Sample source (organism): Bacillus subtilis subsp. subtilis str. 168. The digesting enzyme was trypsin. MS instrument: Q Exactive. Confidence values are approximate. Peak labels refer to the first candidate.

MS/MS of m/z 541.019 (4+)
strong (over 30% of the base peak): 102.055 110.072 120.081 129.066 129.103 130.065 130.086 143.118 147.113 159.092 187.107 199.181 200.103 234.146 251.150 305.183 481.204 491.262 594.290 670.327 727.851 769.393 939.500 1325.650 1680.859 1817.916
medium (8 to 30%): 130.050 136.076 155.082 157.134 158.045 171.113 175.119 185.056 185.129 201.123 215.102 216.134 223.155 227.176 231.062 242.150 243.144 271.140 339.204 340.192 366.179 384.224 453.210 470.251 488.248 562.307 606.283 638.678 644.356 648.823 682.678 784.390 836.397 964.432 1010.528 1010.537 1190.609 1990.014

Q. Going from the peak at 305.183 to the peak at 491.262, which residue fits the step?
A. The gap comes to 186.079. The residue that fits is tryptophan (W), residue mass 186.079.

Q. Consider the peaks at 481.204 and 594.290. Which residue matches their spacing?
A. The interval measures 113.086 and matches leucine or isoleucine (L/I), residue mass 113.084.

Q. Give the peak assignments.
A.
mz,ion
147.113,y1 +K
234.146,y2 +S
305.183,y3 +A
491.262,y4 +W
606.283,y5 +D
562.307,y9^2
1325.650,y11 +SD
727.851,y12^2 +E
784.390,y13^2 +L
1680.859,y14 +L
1817.916,y15 +H
682.678,y17^3 +DL
231.062,b2 +N[+0.9840]D
481.204,b4 +LH
594.290,b5 +L
129.103,y1-18
130.086,y1-17
216.134,y2-18
769.393,b13-18^2
453.210,a4
199.181,LL-28 internal
223.155,LH-28 internal
227.176,LL internal
251.150,LH internal
366.179,DLH internal
102.055,imm E
110.072,imm H
120.081,imm F
159.092,imm W

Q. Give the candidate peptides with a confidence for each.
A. N[+0.9840]DLHLLESDRTLFDWASK
Match confidence: high

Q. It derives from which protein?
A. Putative NAD(P)H nitroreductase YfkO (yfkO, O34475), residues 128 to 145.

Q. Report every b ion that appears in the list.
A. b2, b4 and b5.